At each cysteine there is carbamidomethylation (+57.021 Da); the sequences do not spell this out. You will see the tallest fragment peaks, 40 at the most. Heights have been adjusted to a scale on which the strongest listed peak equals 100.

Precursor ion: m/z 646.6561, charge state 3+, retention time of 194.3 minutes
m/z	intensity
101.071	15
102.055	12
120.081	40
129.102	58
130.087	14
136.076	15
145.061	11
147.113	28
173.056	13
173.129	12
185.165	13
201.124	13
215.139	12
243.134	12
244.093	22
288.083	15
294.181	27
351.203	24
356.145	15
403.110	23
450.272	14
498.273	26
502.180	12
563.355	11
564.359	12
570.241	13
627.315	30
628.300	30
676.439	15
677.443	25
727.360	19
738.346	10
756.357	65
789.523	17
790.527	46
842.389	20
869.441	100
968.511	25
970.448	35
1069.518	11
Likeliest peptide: GSKPEEVDQVLEEFGFK
Probability correct: 0.99
PTMs: none
Chemical formula: C87H132N20O30
Monoisotopic mass: 1936.9418 Da
Mass error: +2.4 ppm
Matched intensity: 73%
Cleavages seen: 12 of 16
Protein match: Peroxisomal bifunctional enzyme (EHHADH, Q08426)
Position in protein: 499-515
Organism: Homo sapiens
Observed mass: 1936.946 Da
Residues the ladder does not order: G1-S2, K3-E6
Explained peaks:
| m/z | ion |
|---|---|
| 147.113 | y1 +K |
| 294.181 | y2 +F |
| 351.203 | y3 +G |
| 498.273 | y4 +F |
| 627.315 | y5 +E |
| 756.357 | y6 +E |
| 869.441 | y7 +L |
| 968.511 | y8 +V |
| 145.061 | b2 +GS |
| 628.300 | b6 |
| 727.360 | b7 +V |
| 842.389 | b8 +D |
| 970.448 | b9 +Q |
| 1069.518 | b10 +V |
| 129.102 | y1-18 |
| 130.087 | y1-17 |
| 738.346 | y6-18 |
| 215.139 | internal LE-28 |
| 243.134 | internal LE |
| 244.093 | internal DQ |
| 356.145 | internal PEE |
| 570.241 | internal PEEVD |
| 101.071 | immonium Q |
| 102.055 | immonium E |
| 120.081 | immonium F |

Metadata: The sample comes from Homo sapiens. The sample: method: Q Exactive, LC-MS/MS. Fragmentation used: HCD.